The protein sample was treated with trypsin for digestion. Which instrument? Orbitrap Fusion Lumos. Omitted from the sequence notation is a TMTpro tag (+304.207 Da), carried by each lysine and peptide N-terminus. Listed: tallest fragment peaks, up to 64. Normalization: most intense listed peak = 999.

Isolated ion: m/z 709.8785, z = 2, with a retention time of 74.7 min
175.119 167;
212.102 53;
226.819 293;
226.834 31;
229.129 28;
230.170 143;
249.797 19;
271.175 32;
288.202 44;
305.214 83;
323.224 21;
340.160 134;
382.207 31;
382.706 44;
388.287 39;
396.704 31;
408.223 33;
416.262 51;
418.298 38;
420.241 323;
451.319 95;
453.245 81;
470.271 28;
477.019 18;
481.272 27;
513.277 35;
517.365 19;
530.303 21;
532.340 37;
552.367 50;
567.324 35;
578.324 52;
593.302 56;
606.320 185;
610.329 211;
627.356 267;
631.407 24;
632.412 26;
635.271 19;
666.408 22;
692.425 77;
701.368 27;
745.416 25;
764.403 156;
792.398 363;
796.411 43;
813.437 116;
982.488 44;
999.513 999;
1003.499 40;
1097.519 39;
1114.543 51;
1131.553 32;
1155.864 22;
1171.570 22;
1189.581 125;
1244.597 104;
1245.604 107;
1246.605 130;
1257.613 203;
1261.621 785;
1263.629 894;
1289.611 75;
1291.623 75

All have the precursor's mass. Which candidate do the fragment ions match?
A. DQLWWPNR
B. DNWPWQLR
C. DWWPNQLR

Best fit: C
Compare the matched b and y ions: 3 for A, 7 for B and 12 for C.

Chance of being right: 99%
Fragment ions: y1 at 175.12 | internal-PN at 212.10 | y2-NH3 at 271.18 | y2 at 288.20 | cleaved tag at 305.21 | internal-PNQ at 340.16 | y3 at 416.26 | b1 at 420.24 | internal-PNQL at 453.25 | y4-NH3 at 513.28 | y4 at 530.30 | a2 at 578.32 | b2 at 606.32 | y5-NH3 at 610.33 | y5 at 627.36 | precursor-NH3 2+ at 701.37 | a3 at 764.40 | b3 at 792.40 | y6-NH3 at 796.41 | y6 at 813.44 | y7-NH3 at 982.49 | y7 at 999.51 | b5 at 1003.50 | b6 at 1131.55